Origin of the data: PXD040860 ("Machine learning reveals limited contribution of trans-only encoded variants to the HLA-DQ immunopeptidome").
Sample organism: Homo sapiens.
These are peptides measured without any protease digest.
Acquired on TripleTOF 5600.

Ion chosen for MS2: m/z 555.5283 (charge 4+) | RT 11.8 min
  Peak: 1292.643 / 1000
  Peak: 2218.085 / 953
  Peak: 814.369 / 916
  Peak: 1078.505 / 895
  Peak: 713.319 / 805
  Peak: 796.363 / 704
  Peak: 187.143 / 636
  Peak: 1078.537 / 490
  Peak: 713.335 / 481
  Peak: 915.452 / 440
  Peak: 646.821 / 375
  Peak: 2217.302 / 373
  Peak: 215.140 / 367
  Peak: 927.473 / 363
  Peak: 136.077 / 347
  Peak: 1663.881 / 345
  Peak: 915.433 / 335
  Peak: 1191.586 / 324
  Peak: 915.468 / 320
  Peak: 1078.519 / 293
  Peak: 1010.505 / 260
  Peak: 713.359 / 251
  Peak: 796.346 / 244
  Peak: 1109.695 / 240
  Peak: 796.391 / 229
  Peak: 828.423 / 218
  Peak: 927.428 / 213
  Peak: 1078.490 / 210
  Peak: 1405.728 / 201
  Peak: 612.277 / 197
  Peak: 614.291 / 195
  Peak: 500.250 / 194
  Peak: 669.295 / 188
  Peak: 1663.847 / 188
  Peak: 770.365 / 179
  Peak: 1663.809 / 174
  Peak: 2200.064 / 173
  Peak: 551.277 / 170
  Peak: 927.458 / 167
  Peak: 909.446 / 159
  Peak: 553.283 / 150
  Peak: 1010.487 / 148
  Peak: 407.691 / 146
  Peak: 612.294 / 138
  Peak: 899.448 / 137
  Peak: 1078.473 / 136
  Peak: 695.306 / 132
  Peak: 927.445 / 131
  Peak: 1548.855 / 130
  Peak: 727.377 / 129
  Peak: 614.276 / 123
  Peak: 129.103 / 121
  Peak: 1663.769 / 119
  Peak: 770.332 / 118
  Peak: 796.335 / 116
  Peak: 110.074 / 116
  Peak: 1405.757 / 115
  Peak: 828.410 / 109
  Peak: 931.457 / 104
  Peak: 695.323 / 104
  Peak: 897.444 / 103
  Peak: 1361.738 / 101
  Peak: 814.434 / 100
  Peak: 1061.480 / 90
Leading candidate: TPRENDTITIYSTINHSKE 0.99
PTMs: none | Formula: C94H151N27O35 | Calculated mass: 2218.0866 Da | Error: -1.1 ppm | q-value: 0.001
Ions assigned: immonium H = 110.074 | immonium Y = 136.077 | internal TI-CO = 187.143 | internal TI = 215.140 | b7^2+ = 407.691 | y4 = 500.250 | precursor-NH3^4+ = 551.277 | internal PREND = 612.277 | y5 = 614.291 | y11^2+ = 646.821 | b6-H2O = 695.306 | b6 = 713.319 | y6 = 727.377 | b7-H2O = 796.363 | b7 = 814.369 | y7 = 828.423 | y8-H2O = 897.444 | a8 = 899.448 | b8-H2O = 909.446 | y8 = 915.452 | b8 = 927.458 | b9-H2O = 1010.487 | y9-NH3 = 1061.480 | y9 = 1078.519 | y10 = 1191.586 | y11 = 1292.643 | y12 = 1405.728